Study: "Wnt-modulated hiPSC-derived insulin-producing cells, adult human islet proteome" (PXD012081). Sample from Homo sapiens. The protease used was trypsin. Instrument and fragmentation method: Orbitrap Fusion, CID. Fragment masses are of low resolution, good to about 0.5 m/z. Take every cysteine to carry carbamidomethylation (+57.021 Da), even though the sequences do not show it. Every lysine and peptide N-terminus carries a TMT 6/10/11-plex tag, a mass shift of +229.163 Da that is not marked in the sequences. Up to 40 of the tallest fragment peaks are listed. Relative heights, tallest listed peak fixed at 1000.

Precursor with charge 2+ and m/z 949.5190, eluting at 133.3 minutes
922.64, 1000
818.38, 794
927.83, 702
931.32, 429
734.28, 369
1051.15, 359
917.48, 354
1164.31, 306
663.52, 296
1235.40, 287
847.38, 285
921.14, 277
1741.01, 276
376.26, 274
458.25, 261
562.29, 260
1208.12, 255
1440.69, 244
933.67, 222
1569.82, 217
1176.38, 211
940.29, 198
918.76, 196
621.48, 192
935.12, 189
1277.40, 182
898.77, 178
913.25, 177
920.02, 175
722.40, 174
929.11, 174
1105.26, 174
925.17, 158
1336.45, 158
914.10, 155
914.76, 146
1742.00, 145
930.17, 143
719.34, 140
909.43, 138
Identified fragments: 376.26 [y1 +K] | 562.29 [y2 +W] | 663.52 [y3 +T] | 734.28 [y4 +A] | 847.38 [y5 +I] | 1176.38 [y8 +AEE] | 1277.40 [y9 +T] | 1440.69 [y10 +Y] | 1569.82 [y11 +E] | 458.25 [b2 +VE] | 621.48 [b3 +Y] | 722.40 [b4 +T] | 922.64 [b6 +AE] | 1164.31 [b8 +EI] | 1235.40 [b9 +A] | 1336.45 [b10 +T] | 940.29 [precursor-H2O 2+]
Proposed peptides:
- VEYTAEEIATWK - confident
Chemical formula: C82[13C]8H138N16[15N]2O26
Calculated monoisotopic mass: 1897.0239 Da
Precursor error: -0.2 ppm
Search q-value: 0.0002
Organism: Homo sapiens